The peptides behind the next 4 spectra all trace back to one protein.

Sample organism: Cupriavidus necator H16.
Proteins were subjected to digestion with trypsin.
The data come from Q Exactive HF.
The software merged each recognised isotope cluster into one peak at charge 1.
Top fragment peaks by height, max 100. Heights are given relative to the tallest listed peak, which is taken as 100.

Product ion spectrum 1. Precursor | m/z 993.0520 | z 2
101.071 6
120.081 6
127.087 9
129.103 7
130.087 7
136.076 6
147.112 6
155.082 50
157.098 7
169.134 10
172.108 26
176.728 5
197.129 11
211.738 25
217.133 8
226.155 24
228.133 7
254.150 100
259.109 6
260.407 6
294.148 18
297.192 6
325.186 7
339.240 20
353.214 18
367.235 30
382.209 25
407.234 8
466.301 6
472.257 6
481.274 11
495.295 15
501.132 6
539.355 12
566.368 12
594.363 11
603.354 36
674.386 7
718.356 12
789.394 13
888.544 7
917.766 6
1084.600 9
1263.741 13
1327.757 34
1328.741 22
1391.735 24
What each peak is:
F immonium: 120.081
a2: 129.103
y1-NH3: 130.087
y1: 147.112
b2: 157.098
b3: 228.133
int(PGV): 254.150
y2: 294.148
a4: 297.192
b4: 325.186
int(PGVL): 367.235
b5: 382.209
y3: 407.234
int(PFGVA): 472.257
b6: 481.274
y5-CH4SO: 539.355
a7: 566.368
b7: 594.363
y5: 603.354
y6: 674.386
y13: 1391.735
Best match: VGAPGVLPFGVAM[+15.9949]VAPVIM[+15.9949]K
Posterior probability: 99%
Next best: none close

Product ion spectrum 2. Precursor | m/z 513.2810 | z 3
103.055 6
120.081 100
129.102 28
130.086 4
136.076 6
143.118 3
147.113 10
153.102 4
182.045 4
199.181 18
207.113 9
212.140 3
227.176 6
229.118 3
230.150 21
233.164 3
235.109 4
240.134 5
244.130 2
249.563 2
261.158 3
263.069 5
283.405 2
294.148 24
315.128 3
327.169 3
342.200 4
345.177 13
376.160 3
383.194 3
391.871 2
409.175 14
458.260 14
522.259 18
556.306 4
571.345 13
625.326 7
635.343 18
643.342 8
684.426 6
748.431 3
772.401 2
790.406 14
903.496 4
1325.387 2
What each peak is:
b2-H2O++: 120.081
y1-H2O: 129.102
y1-NH3: 130.086
y1: 147.113
int(LL-CO): 199.181
int(SF-CO): 207.113
int(LL): 227.176
int(ID): 229.118
y2-CH4SO: 230.150
int(FL-CO): 233.164
int(SF): 235.109
b2-NH3: 240.134
int(FL): 261.158
int(DM[+15.9949]): 263.069
y2: 294.148
int(QEG): 315.128
int(LID): 342.200
y3-CH4SO: 345.177
y3: 409.175
y4-CH4SO: 458.260
y4: 522.259
b5: 556.306
y5-CH4SO: 571.345
b6-H2O: 625.326
y5: 635.343
b6: 643.342
y6-CH4SO: 684.426
y6: 748.431
b7-H2O: 772.401
b7: 790.406
b8: 903.496
Best match: KQEGISFLLIDM[+15.9949]K
Posterior probability: 99%
Next best: none close

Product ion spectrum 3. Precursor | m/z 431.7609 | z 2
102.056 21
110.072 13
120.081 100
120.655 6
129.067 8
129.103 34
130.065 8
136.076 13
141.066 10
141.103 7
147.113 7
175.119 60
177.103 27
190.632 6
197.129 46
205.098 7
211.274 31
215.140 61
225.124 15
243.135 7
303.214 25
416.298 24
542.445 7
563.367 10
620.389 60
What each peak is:
a1: 102.056
F immonium: 120.081
y1: 175.119
int(GF-CO): 177.103
int(GF): 205.098
a2: 215.140
b2-H2O: 225.124
b2: 243.135
y2: 303.214
y3: 416.298
y4: 563.367
y5: 620.389
Best match: ELGFLKR
Posterior probability: 99%
Next best: none close

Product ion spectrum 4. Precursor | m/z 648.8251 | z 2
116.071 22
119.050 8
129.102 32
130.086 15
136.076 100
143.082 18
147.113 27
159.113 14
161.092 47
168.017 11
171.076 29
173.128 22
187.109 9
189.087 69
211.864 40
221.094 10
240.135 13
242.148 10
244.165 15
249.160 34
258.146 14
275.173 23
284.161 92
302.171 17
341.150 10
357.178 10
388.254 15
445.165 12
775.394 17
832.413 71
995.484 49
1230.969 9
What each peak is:
y1-H2O: 129.102
y1-NH3: 130.086
Y immonium: 136.076
y1: 147.113
a2: 161.092
b2-H2O: 171.076
b2: 189.087
int(YG): 221.094
int(IQ): 242.148
y2-NH3: 258.146
y2: 275.173
b3-H2O: 284.161
b3: 302.171
int(NEI): 357.178
y3: 388.254
y7: 775.394
y8: 832.413
y9: 995.484
Best match: TSIYGGSNEIQK
Posterior probability: 99%
Next best: none close

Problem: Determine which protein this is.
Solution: Acyl-CoA dehydrogenase (H16_A1067, Q0KCR3).

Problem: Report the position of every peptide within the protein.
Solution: VGAPGVLPFGVAMVAPVIMK (84-103), KQEGISFLLIDMK (183-195), ELGFLKR (259-265), TSIYGGSNEIQK (379-390).

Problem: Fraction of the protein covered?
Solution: Coverage: 52 of 400 residues, 13%.